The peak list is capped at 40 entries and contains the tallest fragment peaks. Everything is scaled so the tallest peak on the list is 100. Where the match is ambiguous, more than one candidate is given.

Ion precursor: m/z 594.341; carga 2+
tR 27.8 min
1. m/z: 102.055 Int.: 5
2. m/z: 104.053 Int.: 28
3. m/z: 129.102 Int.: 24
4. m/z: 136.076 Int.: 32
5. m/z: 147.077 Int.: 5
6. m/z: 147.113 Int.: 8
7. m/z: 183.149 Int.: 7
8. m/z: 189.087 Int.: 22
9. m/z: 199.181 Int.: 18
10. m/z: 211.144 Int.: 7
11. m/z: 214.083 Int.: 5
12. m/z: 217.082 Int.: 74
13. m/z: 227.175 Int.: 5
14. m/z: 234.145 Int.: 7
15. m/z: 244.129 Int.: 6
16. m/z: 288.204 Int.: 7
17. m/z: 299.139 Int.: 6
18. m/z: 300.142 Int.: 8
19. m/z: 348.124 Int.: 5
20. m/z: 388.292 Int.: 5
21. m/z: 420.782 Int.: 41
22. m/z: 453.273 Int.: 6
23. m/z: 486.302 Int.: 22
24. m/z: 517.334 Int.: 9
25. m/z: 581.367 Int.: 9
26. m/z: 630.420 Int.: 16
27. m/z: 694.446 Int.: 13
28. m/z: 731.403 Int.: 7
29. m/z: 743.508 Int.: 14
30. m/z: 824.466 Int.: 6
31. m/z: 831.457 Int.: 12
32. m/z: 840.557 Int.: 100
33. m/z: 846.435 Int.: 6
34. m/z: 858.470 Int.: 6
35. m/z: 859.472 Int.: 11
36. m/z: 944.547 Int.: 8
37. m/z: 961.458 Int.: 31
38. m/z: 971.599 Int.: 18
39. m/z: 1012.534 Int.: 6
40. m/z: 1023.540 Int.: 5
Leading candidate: SEMPLIEKLK, probability 99%
Share of listed intensity explained: 73% | Bonds covered: 7 of 9 | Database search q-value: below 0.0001 | Species: Cellulophaga lytica
Assigned peaks: y7 840.557, b2 217.082, y7^2 420.782, imm(M) 104.053, y1-18 129.102, a2 189.087, y8^2 486.302, internal-LI-28 199.181, y8 971.599, y5 630.420, y6 743.508, internal-PLIEKL 694.446, y4 517.334, internal-PLIEK 581.367, y1 147.113, internal-PL 211.144, internal-PL-28 183.149, internal-PLIE 453.273, imm(E) 102.055, y3 388.292, internal-LI 227.175, b3 348.124

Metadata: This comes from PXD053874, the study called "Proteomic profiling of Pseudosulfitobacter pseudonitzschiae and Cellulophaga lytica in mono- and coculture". The study covers Cellulophaga lytica and Pseudosulfitobacter pseudonitzschiae. Experimental condition: material: cells from agar colonies; medium: RMAR agar (1.2% agar). Cleaved with trypsin. Note that the data were acquired on Orbitrap Exploris 480 with HCD fragmentation.